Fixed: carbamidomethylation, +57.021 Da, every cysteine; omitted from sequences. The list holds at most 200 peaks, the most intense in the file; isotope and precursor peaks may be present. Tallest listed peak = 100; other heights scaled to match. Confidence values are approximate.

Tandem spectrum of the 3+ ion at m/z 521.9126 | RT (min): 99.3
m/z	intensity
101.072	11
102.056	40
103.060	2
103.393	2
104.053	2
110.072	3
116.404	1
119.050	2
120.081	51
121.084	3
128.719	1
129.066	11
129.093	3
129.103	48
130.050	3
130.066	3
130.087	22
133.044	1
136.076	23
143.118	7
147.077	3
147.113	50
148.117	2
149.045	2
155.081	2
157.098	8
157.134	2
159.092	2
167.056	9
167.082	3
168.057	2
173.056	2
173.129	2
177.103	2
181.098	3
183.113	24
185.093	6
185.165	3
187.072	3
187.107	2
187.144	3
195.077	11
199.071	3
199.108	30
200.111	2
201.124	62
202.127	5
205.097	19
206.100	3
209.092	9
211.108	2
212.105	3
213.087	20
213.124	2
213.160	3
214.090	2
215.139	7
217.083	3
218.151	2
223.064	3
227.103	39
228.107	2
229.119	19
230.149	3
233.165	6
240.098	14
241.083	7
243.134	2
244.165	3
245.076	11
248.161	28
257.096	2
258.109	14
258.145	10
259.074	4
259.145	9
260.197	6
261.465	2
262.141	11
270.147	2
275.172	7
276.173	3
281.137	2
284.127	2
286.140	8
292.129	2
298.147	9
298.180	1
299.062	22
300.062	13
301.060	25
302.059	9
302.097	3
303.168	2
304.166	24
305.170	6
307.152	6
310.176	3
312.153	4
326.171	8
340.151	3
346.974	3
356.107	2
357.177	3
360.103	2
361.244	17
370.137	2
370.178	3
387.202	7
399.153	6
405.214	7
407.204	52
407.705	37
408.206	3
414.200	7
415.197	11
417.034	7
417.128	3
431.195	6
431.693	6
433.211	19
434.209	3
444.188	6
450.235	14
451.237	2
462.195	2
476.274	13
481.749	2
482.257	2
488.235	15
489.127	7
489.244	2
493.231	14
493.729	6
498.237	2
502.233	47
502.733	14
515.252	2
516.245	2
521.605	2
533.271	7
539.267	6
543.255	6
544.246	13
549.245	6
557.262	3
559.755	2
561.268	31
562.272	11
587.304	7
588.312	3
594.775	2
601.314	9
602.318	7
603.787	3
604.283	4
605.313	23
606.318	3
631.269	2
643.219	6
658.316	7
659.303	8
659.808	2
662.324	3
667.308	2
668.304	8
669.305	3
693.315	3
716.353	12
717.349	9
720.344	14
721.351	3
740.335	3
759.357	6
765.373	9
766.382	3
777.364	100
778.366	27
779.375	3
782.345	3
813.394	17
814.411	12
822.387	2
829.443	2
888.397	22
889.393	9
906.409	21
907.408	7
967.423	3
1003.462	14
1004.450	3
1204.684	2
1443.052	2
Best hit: FGVEQPEGDEDLTK
Match probability: 99%
Alternatives: none
PTMs: none | Molecular formula: C67H102N16O27 | Precursor mass error: +3.8 ppm | Backbone bonds with an ion: 12 of 13 | Neutral mass: 1562.716 Da | Stretches of unproven order: F1-G2
Ion assignments: {"147.113": "y1", "248.161": "y2", "361.244": "y3", "476.274": "y4", "605.313": "y5", "720.344": "y6", "777.364": "y7", "906.409": "y8", "1003.462": "y9", "502.233": "y9 2+", "205.097": "b2", "304.166": "b3", "433.211": "b4", "561.268": "b5", "658.316": "b6", "129.103": "y1-H2O", "130.087": "y1-NH3", "230.149": "y2-H2O", "587.304": "y5-H2O", "759.357": "y7-H2O", "888.397": "y8-H2O", "493.231": "y9-H2O 2+", "557.262": "y10-H2O 2+", "415.197": "b4-H2O", "543.255": "b5-H2O", "544.246": "b5-NH3", "177.103": "a2", "405.214": "a4", "533.271": "a5", "157.098": "internal GV", "173.056": "internal GD", "187.072": "internal EG", "187.144": "internal LT-CO", "199.108": "internal PE-CO", "201.124": "internal VE-CO", "209.092": "internal PE-H2O", "211.108": "internal VE-H2O", "215.139": "internal LT", "217.083": "internal DE-CO", "227.103": "internal PE", "229.119": "internal VE", "240.098": "internal EQ-H2O", "245.076": "internal DE", "258.109": "internal EQ", "284.127": "internal PEG", "286.140": "internal GVE", "302.097": "internal EGD", "357.177": "internal VEQ", "360.103": "internal DED", "399.153": "internal PEGD", "414.200": "internal GVEQ", "417.128": "internal GDED", "643.219": "internal PEGDED", "101.072": "immonium Q", "102.056": "immonium E", "120.081": "immonium F", "103.060": "immonium E iso1", "121.084": "immonium F iso1", "148.117": "y1 iso1", "200.111": "internal PE-CO iso1", "202.127": "internal VE-CO iso1", "206.100": "b2 iso1", "228.107": "internal PE iso1", "305.170": "b3 iso1", "493.729": "y9-H2O 2+ iso1", "502.733": "y9 2+ iso1", "562.272": "b5 iso1", "588.312": "y5-H2O iso1", "606.318": "y5 iso1", "721.351": "y6 iso1", "778.366": "y7 iso1", "779.375": "y7 iso2", "889.393": "y8-H2O iso1", "907.408": "y8 iso1"}

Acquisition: Material from Homo sapiens was analysed. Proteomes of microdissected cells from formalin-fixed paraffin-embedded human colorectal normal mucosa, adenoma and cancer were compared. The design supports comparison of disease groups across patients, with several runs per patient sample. Sample conditions: material: colorectal tissue, microdissected cells (FFPE); clinical group: adenoma. Cleaved with trypsin. MS2 fragmentation method: HCD.